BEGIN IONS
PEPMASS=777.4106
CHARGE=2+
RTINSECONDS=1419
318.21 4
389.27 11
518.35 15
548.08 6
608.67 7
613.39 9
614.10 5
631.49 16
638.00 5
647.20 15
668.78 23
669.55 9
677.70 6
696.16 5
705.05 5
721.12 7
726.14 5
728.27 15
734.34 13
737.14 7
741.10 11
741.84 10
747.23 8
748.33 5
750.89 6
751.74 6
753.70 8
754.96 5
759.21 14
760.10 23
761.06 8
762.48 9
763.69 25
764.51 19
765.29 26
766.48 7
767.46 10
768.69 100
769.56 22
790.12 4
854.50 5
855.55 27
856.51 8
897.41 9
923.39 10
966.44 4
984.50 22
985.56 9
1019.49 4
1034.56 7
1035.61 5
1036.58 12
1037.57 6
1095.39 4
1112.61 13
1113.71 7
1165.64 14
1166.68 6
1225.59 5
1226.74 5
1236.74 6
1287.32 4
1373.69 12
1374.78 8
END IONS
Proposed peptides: {"LSQLQESHLEAHR(+6.02)": "firm, 99%"}
Modifications: a heavy SILAC label on R13 | Calculated monoisotopic mass: 1552.8053 Da | Matched intensity: 47% | Cleavages seen: 10 of 12 | Organism: Mus musculus | Measured neutral mass: 1552.807 Da | Residues the ladder does not order: S2-Q3, S7-H8
Fragment ions:
prec-H2O++ 768.69
y7+ 855.55
y8+ 984.50
y5+ 631.49
y4+ 518.35
b10+ 1165.64
y9+ 1112.61
b9+ 1036.58
b12+ 1373.69
y3+ 389.27
b8+ 923.39
y8+ isotope 985.56
y5-H2O+ or y10++ 613.39
b12+ isotope 1374.78
y7+ isotope 856.51
y12++ 721.12
y9+ isotope 1113.71
b9+ isotope 1037.57
b10+ isotope 1166.68
b11+ 1236.74
y10+ 1225.59
y10+ isotope 1226.74
y8-H2O+ 966.44
y2+ 318.21
b9-NH3+ 1019.49

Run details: Sampled organism(s): Mus musculus. TtT/GF cells SILAC-labelled (light Arg/Lys vs 13C6 Arg/Lys); vehicle (light) mixed with TGFβ or SB431542 (heavy) samples; proteins fractionated into about 24 fractions; LC-MS/MS on LTQ Orbitrap. Conditions of this sample: strain: TtT/GF; material: cultured cells; silac mix: vehicle (light) and TGFβ (heavy); fraction: fraction 14. Enzyme: trypsin. Measured on LTQ Orbitrap. The fragment scans are low resolution (about ±0.5 m/z).